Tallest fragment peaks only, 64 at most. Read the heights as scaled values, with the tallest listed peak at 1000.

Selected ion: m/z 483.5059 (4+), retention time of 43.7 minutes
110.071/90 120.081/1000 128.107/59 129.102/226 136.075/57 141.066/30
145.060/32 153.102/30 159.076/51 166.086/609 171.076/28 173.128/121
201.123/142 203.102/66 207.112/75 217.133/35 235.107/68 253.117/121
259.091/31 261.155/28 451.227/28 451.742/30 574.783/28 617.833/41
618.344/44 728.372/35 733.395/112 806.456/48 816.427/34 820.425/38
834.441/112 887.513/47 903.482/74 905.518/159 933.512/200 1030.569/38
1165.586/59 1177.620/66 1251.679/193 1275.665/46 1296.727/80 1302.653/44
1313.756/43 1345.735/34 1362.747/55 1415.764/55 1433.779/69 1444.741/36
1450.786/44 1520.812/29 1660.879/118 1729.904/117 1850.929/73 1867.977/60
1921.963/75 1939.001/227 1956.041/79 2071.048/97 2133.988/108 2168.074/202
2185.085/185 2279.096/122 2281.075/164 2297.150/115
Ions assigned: 120.081 = imm(F); 136.075 = imm(Y); 141.066 = int AS-18; 145.060 = int SG; 159.076 = int AS; 166.086 = y1; 173.128 = a2; 201.123 = b2; 235.107 = y2-18; 253.117 = y2; 451.227 = y9^2+; 617.833 = b11^2+; 820.425 = b7; 905.518 = a8; 933.512 = b8; 1030.569 = b9; 1177.620 = b10; 1345.735 = b12-17; 1362.747 = b12; 1415.764 = b13-18; 1433.779 = b13; 1520.812 = b14; 1660.879 = b16-18
First choice: VTDKGRYLPFGKASGTSF [99%]
Monoisotopic mass: 1929.9949 Da; Precursor mass error: -0.2 ppm; Protein's organism: Mus musculus; Order not shown by the fragments: V1-T2, D3-Y7, G15-T16

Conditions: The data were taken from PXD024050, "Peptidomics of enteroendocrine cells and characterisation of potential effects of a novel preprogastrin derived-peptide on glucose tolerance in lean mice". Sample: Mus musculus. The peptides were analyzed without enzymatic digestion. The experiment used Q Exactive as its mass spectrometer.